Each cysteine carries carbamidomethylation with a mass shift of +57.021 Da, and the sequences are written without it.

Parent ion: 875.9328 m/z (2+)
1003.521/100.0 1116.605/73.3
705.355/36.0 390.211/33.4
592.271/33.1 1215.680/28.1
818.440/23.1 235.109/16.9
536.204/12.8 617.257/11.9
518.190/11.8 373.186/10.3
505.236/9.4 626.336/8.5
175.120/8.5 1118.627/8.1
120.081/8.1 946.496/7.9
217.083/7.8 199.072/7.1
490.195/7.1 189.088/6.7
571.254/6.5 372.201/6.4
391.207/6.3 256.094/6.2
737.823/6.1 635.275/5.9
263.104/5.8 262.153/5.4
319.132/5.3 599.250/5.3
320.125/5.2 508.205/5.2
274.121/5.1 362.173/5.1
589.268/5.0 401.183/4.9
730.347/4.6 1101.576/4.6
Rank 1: DTGN[Deamidated]FVIGQILSDQSR
Match probability: 99%
Formula: C74H119N21O28
Monoisotopic mass: 1749.8533 Da
Precursor mass error: -1.3 ppm
Matched intensity: 87%
Backbone bonds with an ion: 12 of 15
Protein: DNA polymerase alpha catalytic subunit (POLA1, P09884)
Labelled peaks:
| m/z | ion |
|---|---|
| 120.081 | imm F |
| 175.120 | y1 |
| 189.088 | a2 |
| 199.072 | b2-H2O |
| 217.083 | b2 |
| 235.109 | N[Deamidated]F-CO internal |
| 256.094 | b3-H2O |
| 262.153 | y2 |
| 263.104 | N[Deamidated]F internal |
| 320.125 | GN[Deamidated]F internal |
| 362.173 | N[Deamidated]FV internal |
| 372.201 | y3-H2O |
| 373.186 | y3-NH3 |
| 390.211 | y3 |
| 505.236 | y4 |
| 508.205 | a5 |
| 518.190 | b5-H2O |
| 536.204 | b5 |
| 592.271 | y5 |
| 617.257 | b6-H2O |
| 635.275 | b6 |
| 705.355 | y6 |
| 730.347 | b7-H2O |
| 818.440 | y7 |
| 946.496 | y8 |
| 1003.521 | y9 |
| 1116.605 | y10 |
| 1215.680 | y11 |

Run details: The specimen is from Homo sapiens. The protease used was trypsin. Fragmentation type: HCD.